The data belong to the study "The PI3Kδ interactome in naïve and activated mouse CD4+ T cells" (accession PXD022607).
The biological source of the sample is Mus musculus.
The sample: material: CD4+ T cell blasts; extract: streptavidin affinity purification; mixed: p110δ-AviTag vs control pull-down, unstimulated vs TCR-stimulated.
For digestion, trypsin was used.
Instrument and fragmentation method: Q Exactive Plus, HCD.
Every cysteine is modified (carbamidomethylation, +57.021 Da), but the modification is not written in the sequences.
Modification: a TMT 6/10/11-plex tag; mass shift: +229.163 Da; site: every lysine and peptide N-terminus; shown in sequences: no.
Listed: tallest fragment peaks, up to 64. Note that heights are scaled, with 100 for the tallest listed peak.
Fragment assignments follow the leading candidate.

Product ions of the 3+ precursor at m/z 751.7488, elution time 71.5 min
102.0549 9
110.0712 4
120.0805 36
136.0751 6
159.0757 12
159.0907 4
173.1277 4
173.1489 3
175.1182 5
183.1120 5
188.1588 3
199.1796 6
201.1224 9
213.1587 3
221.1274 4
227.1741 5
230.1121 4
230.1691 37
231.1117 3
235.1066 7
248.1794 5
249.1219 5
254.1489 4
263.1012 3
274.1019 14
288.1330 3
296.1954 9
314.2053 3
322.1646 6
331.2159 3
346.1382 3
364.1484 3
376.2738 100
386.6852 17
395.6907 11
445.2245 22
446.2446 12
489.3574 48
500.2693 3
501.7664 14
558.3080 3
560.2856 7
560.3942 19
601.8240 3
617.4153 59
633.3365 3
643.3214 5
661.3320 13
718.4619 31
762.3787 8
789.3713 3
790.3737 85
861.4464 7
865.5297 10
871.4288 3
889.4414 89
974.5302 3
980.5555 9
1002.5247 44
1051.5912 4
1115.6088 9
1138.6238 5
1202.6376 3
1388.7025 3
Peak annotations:
376.27	y1 +K
489.36	y2 +I
560.39	y3 +A
617.42	y4 +G
718.46	y5 +T
865.53	y6 +F
980.56	y7 +D
1051.59	y8 +A
1138.62	y9 +S
331.22	b1 +T
446.24	b2 +D
560.29	b3 +N
661.33	b4 +T
790.37	b5 +E
889.44	b6 +V
1002.52	b7 +L
1115.61	b8 +L
1202.64	b9 +S
1388.70	b11 +AD
643.32	b4-H2O
871.43	b6-H2O
633.34	a4
762.38	a5
861.45	a6
974.53	a7
159.08	internal-SA
173.13	internal-LS-CO
183.11	internal-LS-H2O
199.18	internal-LL-CO
201.12	internal-LS
213.16	internal-VL
221.13	internal-FT-CO
227.17	internal-LL
230.11	internal-TGA
231.11	internal-FT-H2O
235.11	internal-DF-CO
249.12	internal-FT
263.10	internal-DF
274.10	internal-SAD
296.20	internal-LLS-H2O
314.21	internal-LLS
346.14	internal-DFT-H2O
364.15	internal-DFT
102.05	immonium E
120.08	immonium F
230.17	cleaved tag
Interpretation: TDNTEVLLSADFTGAIK
ID confidence: almost certain
Modifications: only the fixed ones | Calculated monoisotopic mass: 2252.2306 Da | Source protein: WD repeat-containing protein 44 (Wdr44, Q6NVE8) | Location: 889-905 | Organism: Mus musculus | Precursor neutral mass: 2252.225 Da | Residues the ladder does not order: none